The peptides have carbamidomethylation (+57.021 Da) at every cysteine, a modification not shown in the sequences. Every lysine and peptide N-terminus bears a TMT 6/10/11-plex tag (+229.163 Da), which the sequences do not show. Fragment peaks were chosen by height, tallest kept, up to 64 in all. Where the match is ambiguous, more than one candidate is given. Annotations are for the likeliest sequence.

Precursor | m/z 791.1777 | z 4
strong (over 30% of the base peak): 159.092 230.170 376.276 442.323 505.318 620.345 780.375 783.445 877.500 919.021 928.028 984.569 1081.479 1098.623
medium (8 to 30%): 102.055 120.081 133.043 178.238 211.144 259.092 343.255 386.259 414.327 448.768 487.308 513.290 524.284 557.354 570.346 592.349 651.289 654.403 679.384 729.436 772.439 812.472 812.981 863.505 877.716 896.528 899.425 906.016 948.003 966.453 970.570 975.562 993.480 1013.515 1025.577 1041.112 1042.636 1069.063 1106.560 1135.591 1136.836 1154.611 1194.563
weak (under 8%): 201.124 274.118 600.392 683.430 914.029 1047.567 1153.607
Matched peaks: 376.276 [y1 +K], 505.318 [y2 +E], 620.345 [y3 +D], 780.375 [y4 +C], 966.453 [y5 +W], 1081.479 [y6 +D], 1194.563 [y7 +I], 948.003 [y11^2], 1069.063 [y13^2 +EI], 343.255 [b1 +I], 442.323 [b2 +V], 654.403 [b4 +PD], 783.445 [b5 +E], 896.528 [b6 +I], 1025.577 [b7 +E], 1154.611 [b8 +E], 812.981 [b10^2 +IK], 877.500 [b11^2 +E], 928.028 [b12^2 +T], 984.569 [b13^2 +L], 1041.112 [b14^2 +I], 1098.623 [b15^2 +D], 487.308 [y2-H2O], 919.021 [b12-H2O^2], 975.562 [b13-H2O^2], 414.327 [a2], 259.092 [internal EE], 600.392 [internal EIK], 729.436 [internal EEIK], 102.055 [imm E], 133.043 [imm C(cam)], 159.092 [imm W], 230.170 [intact tag]
Ranked matches:
1) IVPDEIEEIKETLIDWCDEK: firm, 99%
Chemical formula: C133[13C]12H232N27[15N]3O45S | Theoretical neutral mass: 3160.6822 Da | Share of listed intensity explained: 76% | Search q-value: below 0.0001 | Species: Felis catus

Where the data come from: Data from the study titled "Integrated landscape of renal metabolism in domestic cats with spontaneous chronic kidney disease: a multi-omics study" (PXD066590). Biological source: Felis catus. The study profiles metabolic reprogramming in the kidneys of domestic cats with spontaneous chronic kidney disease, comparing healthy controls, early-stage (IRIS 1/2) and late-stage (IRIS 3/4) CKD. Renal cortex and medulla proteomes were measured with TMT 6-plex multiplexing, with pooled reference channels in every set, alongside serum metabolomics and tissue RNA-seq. Experimental condition: material: kidney medulla. The protein sample was treated with trypsin for digestion. Acquisition was done on Orbitrap Fusion Lumos.